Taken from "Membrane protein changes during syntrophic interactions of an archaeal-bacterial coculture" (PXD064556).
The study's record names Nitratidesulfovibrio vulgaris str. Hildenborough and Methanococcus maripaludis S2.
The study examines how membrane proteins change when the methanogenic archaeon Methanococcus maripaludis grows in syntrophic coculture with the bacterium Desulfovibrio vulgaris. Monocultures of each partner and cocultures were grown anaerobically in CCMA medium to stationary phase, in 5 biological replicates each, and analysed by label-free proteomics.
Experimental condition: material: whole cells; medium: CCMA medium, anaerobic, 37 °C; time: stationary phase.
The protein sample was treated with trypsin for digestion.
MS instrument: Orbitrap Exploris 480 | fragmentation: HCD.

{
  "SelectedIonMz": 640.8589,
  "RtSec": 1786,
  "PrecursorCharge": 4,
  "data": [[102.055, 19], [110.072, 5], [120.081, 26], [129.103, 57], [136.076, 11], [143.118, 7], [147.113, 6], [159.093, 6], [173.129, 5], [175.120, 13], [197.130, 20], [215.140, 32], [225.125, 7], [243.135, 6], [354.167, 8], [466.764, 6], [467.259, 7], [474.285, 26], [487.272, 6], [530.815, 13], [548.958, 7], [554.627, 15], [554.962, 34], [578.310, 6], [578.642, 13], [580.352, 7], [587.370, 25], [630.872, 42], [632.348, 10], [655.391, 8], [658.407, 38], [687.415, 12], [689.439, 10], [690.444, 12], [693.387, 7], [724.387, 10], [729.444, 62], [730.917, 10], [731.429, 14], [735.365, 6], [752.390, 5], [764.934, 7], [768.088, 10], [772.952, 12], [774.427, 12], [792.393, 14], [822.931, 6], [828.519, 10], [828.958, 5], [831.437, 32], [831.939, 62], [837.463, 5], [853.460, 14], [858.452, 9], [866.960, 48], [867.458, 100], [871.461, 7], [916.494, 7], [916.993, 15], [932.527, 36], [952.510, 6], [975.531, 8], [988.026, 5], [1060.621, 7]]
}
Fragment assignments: 729.444 y(6) | 831.939 b(16)^2 iso1 | 866.960 b(17)^2 | 658.407 y(5) | 831.437 b(16)^2 | 474.285 y(3) | 587.370 y(4) | 102.055 immonium E | 554.627 b(16)^3 | 175.120 y(1) | 828.519 y(7) | 858.452 b(17)-NH3^2 | 655.391 b(6) | 916.494 b(18)^2 | 578.310 b(17)^3 | 159.093 immonium W | 822.931 b(16)-NH3^2 | 487.272 b(14)^3 | 110.072 immonium H
Proposed peptide: RGIEAKPVLHGTAESDAVAAIWLR 90%
Error: +5.6 ppm
Share of listed intensity explained: 37%
Protein match: Sirohydrochlorin cobaltochelatase CbiKP (cbiKp, Q72EC8)
Residues: 264-287
Order taken from the database: R1-K6, P7-E14, S15-D16, W22-L23